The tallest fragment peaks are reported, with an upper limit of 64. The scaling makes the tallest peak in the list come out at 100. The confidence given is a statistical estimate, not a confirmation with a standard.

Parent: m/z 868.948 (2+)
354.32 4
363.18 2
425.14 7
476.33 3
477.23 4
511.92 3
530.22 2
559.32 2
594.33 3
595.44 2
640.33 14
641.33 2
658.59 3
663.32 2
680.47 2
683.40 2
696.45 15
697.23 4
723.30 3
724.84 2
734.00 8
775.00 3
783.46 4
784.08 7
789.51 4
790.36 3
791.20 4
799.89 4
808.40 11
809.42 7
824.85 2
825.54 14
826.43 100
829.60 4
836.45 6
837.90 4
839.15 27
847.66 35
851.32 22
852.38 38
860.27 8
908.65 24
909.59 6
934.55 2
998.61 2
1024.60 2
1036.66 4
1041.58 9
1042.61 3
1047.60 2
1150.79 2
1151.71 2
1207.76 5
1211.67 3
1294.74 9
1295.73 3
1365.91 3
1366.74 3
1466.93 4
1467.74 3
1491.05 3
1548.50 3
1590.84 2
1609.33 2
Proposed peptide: (carb)-QVTASGNKPDTSFITK
Probability: 45%
Other possibilities: (carb)-QVTASGNKPDTSFLTK (45%)
These differ only by I and L, which have the same mass.
Fragment matches (top candidate): y6 at 696.45; y8 at 908.65; y9 at 1036.66; y10 at 1150.79; y11 at 1207.76; y12 at 1294.74; y13 at 1365.91; y14 at 1466.93; y14^2 at 734.00; y15^2 at 783.46; b5 at 530.22; b8 at 829.60; b10 at 1041.58; b15 at 1590.84; b3-H2O at 354.32; b7-H2O at 683.40; b10-NH3 at 1024.60; b12-H2O at 1211.67; a6 at 559.32; b10 iso1 at 1042.61; y12 iso1 at 1295.73; y13 iso1 at 1366.74; y14 iso1 at 1467.74

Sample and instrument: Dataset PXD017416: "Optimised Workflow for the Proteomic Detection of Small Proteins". The sample derives from Bacillus subtilis subsp. subtilis str. 168. Experimental condition: strain: 168 trp+; material: cells; extract: Lys-C digest; method: LTQ Orbitrap Elite, CID. Fragmentation technique: CID. The fragment scans are low resolution (about ±0.5 m/z).